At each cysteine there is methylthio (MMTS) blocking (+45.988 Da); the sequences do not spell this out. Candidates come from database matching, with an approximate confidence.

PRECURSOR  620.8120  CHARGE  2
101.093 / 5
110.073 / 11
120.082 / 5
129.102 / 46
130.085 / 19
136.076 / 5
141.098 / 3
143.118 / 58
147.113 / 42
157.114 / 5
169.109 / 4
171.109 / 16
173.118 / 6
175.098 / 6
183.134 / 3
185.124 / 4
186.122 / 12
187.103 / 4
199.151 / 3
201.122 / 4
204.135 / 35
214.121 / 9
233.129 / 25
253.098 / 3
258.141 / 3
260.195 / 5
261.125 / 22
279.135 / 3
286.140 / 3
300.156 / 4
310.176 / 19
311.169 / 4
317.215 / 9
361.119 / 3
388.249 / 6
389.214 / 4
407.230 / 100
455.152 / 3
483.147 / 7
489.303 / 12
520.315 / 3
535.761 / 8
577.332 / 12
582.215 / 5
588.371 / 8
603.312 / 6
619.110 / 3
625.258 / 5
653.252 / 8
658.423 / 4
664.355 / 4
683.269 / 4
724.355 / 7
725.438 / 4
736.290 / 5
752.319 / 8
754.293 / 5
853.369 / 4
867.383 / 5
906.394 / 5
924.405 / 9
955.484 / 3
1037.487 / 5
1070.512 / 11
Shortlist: {"GIDDDHVTALGK": "99%"}
Modifications: none | Chemical formula: C52H85N15O20 | Calculated monoisotopic mass: 1239.6095 Da | Mass error: -0.1 ppm | Explained intensity: 49% | Backbone bonds with an ion: 9 of 11 | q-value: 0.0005 | Source protein: Low-temperature-induced 65 kDa protein (KY290_017985, A0ABQ7VCW0) | Residues: 166-177 | Residues whose order the peaks leave open: G1-I2
Peak annotations: 147.113 = y1, 204.135 = y2, 317.215 = y3, 489.303 = y5, 588.371 = y6, 725.438 = y7, 955.484 = y9, 1070.512 = y10, 535.761 = y10 2+, 286.140 = b3, 653.252 = b6, 752.319 = b7, 853.369 = b8, 924.405 = b9, 1037.487 = b10, 129.102 = y1-H2O, 130.085 = y1-NH3, 186.122 = y2-H2O, 906.394 = b9-H2O, 143.118 = a2, 258.141 = a3, 625.258 = a6, 483.147 = internal-DDDH, 110.073 = imm H

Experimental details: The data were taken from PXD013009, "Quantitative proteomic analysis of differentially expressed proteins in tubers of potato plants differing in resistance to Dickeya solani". The sample material stems from Solanum tuberosum. Sample details: material: tuber tissue. Protein digestion was performed with trypsin. Measured on Q Exactive.